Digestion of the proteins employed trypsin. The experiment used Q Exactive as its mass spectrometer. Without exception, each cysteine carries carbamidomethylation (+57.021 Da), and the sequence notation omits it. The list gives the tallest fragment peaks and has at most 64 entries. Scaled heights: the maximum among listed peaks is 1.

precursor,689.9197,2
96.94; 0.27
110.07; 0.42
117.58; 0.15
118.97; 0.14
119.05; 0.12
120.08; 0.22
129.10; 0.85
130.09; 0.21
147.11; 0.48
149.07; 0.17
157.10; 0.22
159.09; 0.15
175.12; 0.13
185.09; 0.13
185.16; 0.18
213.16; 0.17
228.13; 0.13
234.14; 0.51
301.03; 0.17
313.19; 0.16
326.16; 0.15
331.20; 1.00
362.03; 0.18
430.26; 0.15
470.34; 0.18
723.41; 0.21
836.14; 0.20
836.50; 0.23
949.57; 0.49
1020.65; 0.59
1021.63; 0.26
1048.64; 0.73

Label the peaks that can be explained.
129.10 y1-H2O; 130.09 y1-NH3; 147.11 y1; 157.10 internal GV; 185.09 internal PS; 185.16 internal VI-CO; 213.16 internal VI; 228.13 b3; 234.14 y2; 313.19 y3-H2O; 331.20 y3; 430.26 y4; 723.41 b7; 836.50 b8; 1020.65 a10; 1048.64 b10

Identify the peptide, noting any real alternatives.
1) AGVIRPEIIVPSK | very high, 99%

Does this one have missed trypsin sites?
None present.

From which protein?
KOW domain-containing protein (NITMOv2_3301, A0A0K2GFR2), residues 285 to 297.

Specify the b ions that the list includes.
b3, b7, b8 and b10.

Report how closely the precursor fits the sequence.
Since the calculated m/z is 689.9245, the error works out to -6.9 ppm.